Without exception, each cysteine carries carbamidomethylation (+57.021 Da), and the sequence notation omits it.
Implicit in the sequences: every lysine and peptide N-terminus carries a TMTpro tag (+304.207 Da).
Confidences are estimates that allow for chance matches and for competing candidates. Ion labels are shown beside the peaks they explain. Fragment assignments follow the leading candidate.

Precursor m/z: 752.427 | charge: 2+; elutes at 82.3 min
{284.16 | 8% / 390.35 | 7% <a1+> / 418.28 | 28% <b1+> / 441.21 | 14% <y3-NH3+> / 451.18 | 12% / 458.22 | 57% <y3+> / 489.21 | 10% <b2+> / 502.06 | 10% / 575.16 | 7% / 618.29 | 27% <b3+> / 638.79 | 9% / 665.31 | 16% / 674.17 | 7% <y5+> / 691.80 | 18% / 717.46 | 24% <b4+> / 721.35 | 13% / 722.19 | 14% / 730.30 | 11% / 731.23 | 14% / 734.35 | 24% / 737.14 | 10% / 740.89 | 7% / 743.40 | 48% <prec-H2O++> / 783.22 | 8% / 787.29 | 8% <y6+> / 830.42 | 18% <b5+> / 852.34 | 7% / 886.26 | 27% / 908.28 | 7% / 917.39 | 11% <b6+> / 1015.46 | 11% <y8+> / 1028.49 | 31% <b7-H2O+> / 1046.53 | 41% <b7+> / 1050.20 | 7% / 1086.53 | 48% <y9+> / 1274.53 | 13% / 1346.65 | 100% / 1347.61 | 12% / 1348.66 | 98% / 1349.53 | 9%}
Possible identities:
  LAEVLSEPWR 0.99
Modified residues: only the fixed ones; Molecular formula: C63[13C]7H111N15[15N]2O19; Matched intensity: 46%; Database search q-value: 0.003; From protein: Carnitine O-palmitoyltransferase 1, muscle isoform (CPT1B, Q92523); Position in protein: 674-683; Neutral mass: 1502.839 Da; Cleavage: one end was not made by the enzyme; Stretches of unproven order: P8-R10

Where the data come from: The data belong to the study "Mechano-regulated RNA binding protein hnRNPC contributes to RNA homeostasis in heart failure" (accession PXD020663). Species of origin: Homo sapiens. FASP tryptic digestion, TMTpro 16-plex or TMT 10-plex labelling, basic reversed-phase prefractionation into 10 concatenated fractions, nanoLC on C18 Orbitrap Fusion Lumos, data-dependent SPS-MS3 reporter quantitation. The peptides come from proteins digested with trypsin. Which instrument and fragmentation? Orbitrap Fusion Lumos and CID. Fragment masses are of low resolution, good to about 0.5 m/z.